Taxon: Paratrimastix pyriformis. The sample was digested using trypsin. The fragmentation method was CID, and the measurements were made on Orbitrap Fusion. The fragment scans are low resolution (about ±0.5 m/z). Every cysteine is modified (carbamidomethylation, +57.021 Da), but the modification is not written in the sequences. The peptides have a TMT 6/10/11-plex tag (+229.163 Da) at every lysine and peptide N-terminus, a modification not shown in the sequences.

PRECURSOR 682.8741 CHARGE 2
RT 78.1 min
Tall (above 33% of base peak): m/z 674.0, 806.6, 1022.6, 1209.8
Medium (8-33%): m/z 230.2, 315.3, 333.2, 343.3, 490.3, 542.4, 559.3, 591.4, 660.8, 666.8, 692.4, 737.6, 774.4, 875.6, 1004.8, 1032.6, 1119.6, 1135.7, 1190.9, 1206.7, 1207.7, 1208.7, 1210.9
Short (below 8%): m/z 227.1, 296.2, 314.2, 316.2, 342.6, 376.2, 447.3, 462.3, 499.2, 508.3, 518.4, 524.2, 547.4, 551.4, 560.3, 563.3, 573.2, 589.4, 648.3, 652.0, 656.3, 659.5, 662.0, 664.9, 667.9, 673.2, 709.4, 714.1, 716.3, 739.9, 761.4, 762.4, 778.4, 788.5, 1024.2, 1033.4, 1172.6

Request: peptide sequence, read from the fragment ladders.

The precursor m/z of 682.8741 at charge 2+ translates to a neutral mass of 1363.734 Da.

y series, read from the C-terminus, beginning at water plus a proton (19.018):
y(n) 333.2: +314.2 = a mass that would fit Q + W
y(n) 559.3: +226.1 = a mass that would fit E + P, or L/I + L/I
y(n) 774.4: +215.1 = a mass that would fit N + T, or Q + S
y(n) 875.6: +101.2 = T
y(n) 1022.6: +147.0 = F
Last y ion to MH+: 342.1 = L/I with the terminal +229.16

b series from the N-terminal end, starting value H+ (1.007):
b1 343.3: +342.3 = L/I with the terminal +229.16
b2 490.3: +147.0 = F
b3 591.4: +101.1 = T
b4 692.4: +101.0 = T
b5 806.6: +114.2 = N
b7 1032.6: +226.0 = a mass that would fit E + P, or L/I + L/I
b8 1119.6: +87.0 = S
From the last b ion to the whole peptide (MH+, less water): 227.1 = a mass that would fit A + R, or L/I + N, or Q + V

Result: LFTTN{226.0}S{227.1}, incomplete where a mass is shown. L stands for leucine or isoleucine, which have the same mass.

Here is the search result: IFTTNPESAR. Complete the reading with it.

226.0: PE, 226.095 by calculation
227.1: AR, 227.138 by calculation
Its calculated mass is 1363.730 Da, and the precursor gives 1363.734.

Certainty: firm
Annotated peaks:
m/z 315.3: a1
m/z 333.2: y3
m/z 343.3: b1
m/z 490.3: b2
m/z 559.3: y5
m/z 560.3: y5 13C
m/z 563.3: a3
m/z 591.4: b3
m/z 656.3: y6-17
m/z 674.0: precursor-18^2+
m/z 692.4: b4
m/z 774.4: y7
m/z 788.5: b5-18
m/z 806.6: b5
m/z 875.6: y8
m/z 1022.6: y9
m/z 1032.6: b7
m/z 1119.6: b8
m/z 1172.6: b9-18